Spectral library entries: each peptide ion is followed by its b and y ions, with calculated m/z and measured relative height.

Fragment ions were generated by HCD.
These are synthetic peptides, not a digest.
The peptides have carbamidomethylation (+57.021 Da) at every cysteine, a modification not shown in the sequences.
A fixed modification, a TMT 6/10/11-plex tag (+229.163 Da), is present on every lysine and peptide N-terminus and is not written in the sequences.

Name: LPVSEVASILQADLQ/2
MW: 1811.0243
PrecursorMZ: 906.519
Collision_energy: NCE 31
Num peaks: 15
147.076 89 y1
260.160 39 y2
343.254 51 b1
446.225 14 y4
539.375 11 b3
626.407 17 b4
687.367 17 y6
755.450 62 b5
854.518 62 b6
925.556 58 b7
1012.588 86 b8
1125.672 100 b9
1238.756 56 b10
1366.814 15 b11
1552.878 20 b13

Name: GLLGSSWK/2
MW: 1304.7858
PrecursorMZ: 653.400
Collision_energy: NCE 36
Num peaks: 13
287.192 55 b1
376.276 74 y1
400.276 100 b2
513.360 61 b3
562.355 32 y2
570.381 33 b4
649.387 24 y3
657.413 19 b5
736.419 15 y4
744.445 17 b6
793.441 59 y5
906.525 34 y6
1019.609 8 y7

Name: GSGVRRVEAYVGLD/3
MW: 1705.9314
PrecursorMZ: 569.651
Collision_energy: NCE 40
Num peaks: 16
134.045 22 y1
247.129 20 y2
287.192 4 b1
304.150 4 y3
343.711 4 b5++
374.224 2 b2
421.762 8 b6++
431.245 6 b3
471.296 6 b7++
530.314 9 b4
535.817 46 b8++
571.336 53 b9++
652.867 74 b10++
686.415 5 b5
702.401 29 b11++
730.912 100 b12++

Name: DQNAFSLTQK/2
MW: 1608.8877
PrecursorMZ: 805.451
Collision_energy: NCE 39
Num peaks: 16
345.197 100 b1
376.276 68 y1
473.256 42 b2
504.334 31 y2
587.299 70 b3
605.382 48 y3
658.336 66 b4
718.466 17 y4
892.436 37 b6
952.567 19 y6
1005.520 15 b7
1023.604 9 y7
1106.568 10 b8
1137.646 6 y8
1234.627 5 b9
1265.705 5 y9

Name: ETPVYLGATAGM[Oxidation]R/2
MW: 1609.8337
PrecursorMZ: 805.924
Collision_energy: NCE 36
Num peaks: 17
175.119 27 y1
359.213 100 b1
379.176 2 y3
450.213 2 y4
460.260 85 b2
557.313 4 b3
656.382 39 b4
679.319 4 y7
819.445 41 b5
932.529 16 b6
955.467 2 y9
989.551 11 b7
1060.588 11 b8
1151.588 4 y11
1161.635 4 b9
1232.672 3 b10
1289.694 3 b11

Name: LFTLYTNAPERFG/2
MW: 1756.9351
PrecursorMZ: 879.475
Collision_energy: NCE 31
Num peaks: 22
223.108 6 y2
343.254 100 b1
379.209 35 y3
490.323 46 b2
508.251 1 y4
591.370 41 b3
605.304 27 y5
676.341 15 y6
704.454 42 b4
768.425 28 b11++
790.384 13 y7
841.959 10 b12++
867.518 29 b5
891.432 25 y8
968.565 13 b6
1054.495 27 y9
1082.608 14 b7
1153.646 28 b8
1167.579 16 y10
1268.627 25 y11
1379.741 4 b10
1415.695 36 y12

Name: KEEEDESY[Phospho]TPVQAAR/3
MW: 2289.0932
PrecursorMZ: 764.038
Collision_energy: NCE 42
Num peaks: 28
159.100 1 y3++
175.119 53 y1
246.156 14 y2
294.218 7 b1++
317.193 18 y3
321.190 4 y6++
358.739 16 b2++
423.260 21 b3++
445.252 30 y4
487.782 15 b4++
544.320 9 y5
545.295 100 b5++
587.428 6 b1
609.816 37 b6++
641.373 56 y6
653.332 34 b7++
716.471 4 b2
742.421 13 y7
774.847 14 b8++
825.371 9 b9++
845.513 3 b3
923.432 2 b11++
974.556 3 b4
985.450 4 y8
1058.498 3 b14++
1072.482 10 y9
1089.583 7 b5
1316.552 3 y11

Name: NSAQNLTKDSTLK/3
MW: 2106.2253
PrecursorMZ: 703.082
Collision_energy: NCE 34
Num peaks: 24
344.213 29 b1
376.276 40 y1
431.245 21 b2
489.360 14 y2
502.282 15 b3
575.366 19 y6++
590.407 15 y3
625.890 20 y7++
630.341 19 b4
658.390 28 b8++
677.440 71 y4
682.432 15 y8++
715.904 100 b9++
739.453 18 y9++
744.384 22 b5
759.420 12 b10++
792.466 25 y5
803.482 14 y10++
809.944 25 b11++
839.001 15 y11++
857.468 17 b6
866.486 16 b12++
882.517 22 y12++
958.516 8 b7

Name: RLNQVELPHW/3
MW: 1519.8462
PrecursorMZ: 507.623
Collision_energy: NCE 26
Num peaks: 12
205.097 8 y1
342.156 5 y2
420.766 2 b5++
439.209 5 y3
485.288 32 b6++
541.830 100 b7++
552.293 1 y4
590.356 28 b8++
658.885 31 b9++
681.336 2 y5
969.568 3 b6
1082.652 5 b7

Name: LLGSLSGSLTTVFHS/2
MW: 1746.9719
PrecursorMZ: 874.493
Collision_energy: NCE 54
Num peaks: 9
243.109 41 y2
343.254 100 b1
456.338 53 b2
513.360 60 b3
600.392 98 b4
713.476 42 b5
800.508 30 b6
857.529 30 b7
944.561 29 b8